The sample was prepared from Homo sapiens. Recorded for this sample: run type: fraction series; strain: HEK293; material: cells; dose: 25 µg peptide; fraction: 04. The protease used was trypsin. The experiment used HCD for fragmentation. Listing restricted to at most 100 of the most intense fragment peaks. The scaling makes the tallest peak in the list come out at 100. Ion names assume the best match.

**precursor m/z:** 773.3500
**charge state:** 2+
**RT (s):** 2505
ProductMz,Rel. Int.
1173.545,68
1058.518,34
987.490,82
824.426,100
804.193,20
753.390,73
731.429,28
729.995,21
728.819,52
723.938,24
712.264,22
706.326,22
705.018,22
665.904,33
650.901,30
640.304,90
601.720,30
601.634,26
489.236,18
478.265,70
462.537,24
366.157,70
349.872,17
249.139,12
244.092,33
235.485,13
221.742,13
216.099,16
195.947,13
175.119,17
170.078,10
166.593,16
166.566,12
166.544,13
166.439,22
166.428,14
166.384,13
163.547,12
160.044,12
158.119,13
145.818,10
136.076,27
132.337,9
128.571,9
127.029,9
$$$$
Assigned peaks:
immonium Y: 136.076
y1: 175.119
a2: 216.099
b2: 244.092
y5: 640.304
y6: 753.390
y7: 824.426
y8: 987.490
y9: 1058.518
y10: 1173.545
What it could be:
1) NEQDAYAINSYTR at M+1	favoured
2) NEQ[+0.9840]DAYAINSYTR	outside chance
Protein: Acetyl-CoA acetyltransferase, mitochondrial (ACAT1, P24752)